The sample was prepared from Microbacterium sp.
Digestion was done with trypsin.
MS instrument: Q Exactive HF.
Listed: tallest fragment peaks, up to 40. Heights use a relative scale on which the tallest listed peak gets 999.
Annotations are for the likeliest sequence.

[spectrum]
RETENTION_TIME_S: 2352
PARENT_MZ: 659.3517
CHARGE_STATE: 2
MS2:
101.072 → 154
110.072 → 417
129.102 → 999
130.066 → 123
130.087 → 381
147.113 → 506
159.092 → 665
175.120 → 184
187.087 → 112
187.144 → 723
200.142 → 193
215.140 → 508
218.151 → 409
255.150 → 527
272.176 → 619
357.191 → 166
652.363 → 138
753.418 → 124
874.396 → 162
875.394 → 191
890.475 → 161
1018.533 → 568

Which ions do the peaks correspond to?
y1 147.113, y2 218.151, y6 652.363, y7 753.418, y8 890.475, y10 1018.533, b3 357.191, y1-H2O 129.102, y1-NH3 130.087, y2-H2O 200.142, a2 272.176, int. TL-CO 187.144, int. TL 215.140, imm H 110.072, imm W 159.092

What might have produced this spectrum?
  WLGAHTGYTLAK (0.99)

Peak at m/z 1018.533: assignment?
m/z 1018.533: y10, the last 10 residues (GAHTGYTLAK), charge 1+.

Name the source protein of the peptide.
NAD(P)-dependent oxidoreductase (NMQ05_16205, A0ACD4B5H1, Microbacterium maritypicum), residues 156 to 167; number of other genes with the same peptide: 1.

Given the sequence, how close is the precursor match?
A theoretical m/z of 659.3511 puts the error at +0.9 ppm.

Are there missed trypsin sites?
No site was missed.